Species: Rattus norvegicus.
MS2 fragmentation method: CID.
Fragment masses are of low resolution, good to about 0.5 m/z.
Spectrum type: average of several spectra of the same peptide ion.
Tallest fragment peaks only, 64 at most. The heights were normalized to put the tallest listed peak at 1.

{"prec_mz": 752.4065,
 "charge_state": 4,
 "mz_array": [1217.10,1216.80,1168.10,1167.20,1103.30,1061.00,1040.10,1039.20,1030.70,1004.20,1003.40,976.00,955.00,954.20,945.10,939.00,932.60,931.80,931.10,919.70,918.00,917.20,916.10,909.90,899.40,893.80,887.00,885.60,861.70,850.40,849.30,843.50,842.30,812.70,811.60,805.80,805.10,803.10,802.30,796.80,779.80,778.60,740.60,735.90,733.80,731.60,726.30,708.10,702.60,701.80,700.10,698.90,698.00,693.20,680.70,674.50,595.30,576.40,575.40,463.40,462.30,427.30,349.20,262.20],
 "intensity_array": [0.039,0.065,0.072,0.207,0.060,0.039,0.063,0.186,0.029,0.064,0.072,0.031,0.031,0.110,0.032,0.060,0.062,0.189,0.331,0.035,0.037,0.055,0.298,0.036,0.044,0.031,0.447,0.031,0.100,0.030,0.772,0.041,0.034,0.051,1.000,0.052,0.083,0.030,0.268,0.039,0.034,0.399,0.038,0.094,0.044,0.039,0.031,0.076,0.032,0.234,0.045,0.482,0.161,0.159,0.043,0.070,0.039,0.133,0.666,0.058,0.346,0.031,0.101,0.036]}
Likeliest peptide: VLVIGLGNSGC[+57.0215]DIAAELSHVAQQVIISSR, 99%
Calculated mass: 3005.5968 Da
Cleavages seen: 11 of 28
Protein match: Flavin-containing monooxygenase 3 (Fmo3, Q9EQ76)
Protein positions: 187-215
Protein's organism: Rattus norvegicus
Residues the ladder does not order: V1-I4, G5-L6, G7-S18, V20-A21, S28-R29
Fragment assignments:
| m/z | ion |
|---|---|
| 262.20 | y2 |
| 349.20 | y3 |
| 462.30 | y4 |
| 463.40 | y4 M+1 |
| 575.40 | y5 |
| 576.40 | y5 M+1 |
| 595.30 | b6 |
| 674.50 | y6 |
| 802.30 | y7 |
| 805.10 | y23^3+ |
| 861.70 | y25^3+ |
| 885.60 | b18^2+ |
| 954.20 | b19^2+ |
| 1039.20 | b21^2+ |
| 1103.30 | b22^2+ |
| 1167.20 | b23^2+ |
| 1216.80 | b24^2+ |